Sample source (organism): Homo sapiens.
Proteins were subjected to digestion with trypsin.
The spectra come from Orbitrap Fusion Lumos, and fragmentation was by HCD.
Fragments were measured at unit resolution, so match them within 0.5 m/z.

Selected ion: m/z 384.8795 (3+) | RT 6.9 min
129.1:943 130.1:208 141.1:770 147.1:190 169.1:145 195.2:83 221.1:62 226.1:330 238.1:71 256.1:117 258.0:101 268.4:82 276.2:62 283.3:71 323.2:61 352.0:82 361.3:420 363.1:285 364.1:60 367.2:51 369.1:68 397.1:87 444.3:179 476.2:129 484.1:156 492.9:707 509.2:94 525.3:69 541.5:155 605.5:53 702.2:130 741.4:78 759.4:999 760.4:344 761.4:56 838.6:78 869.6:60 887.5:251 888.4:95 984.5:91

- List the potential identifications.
  APPKGPEISEK
Match confidence: 99%
Other candidates: n/a

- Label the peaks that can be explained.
  129.1 -> y1-H2O, 141.1 -> a2, 147.1 -> y1, 169.1 -> b2, 226.1 -> b5(2+), 238.1 -> a3, 258.0 -> y2-H2O, 276.2 -> y2, 352.0 -> y6(2+), 361.3 -> y10(3+), 363.1 -> y3, 364.1 -> y3 13C, 444.3 -> y8(2+), 476.2 -> y4, 492.9 -> y9(2+), 541.5 -> y10(2+), 605.5 -> y5, 702.2 -> y6, 741.4 -> y7-H2O, 759.4 -> y7, 760.4 -> y7 13C, 887.5 -> y8, 888.4 -> y8 13C, 984.5 -> y9

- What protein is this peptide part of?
  Titin (TTN, Q8WZ42), residues 11365 to 11375.

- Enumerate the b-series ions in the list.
  b2 and b5.

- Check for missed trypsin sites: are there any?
  1, after K4.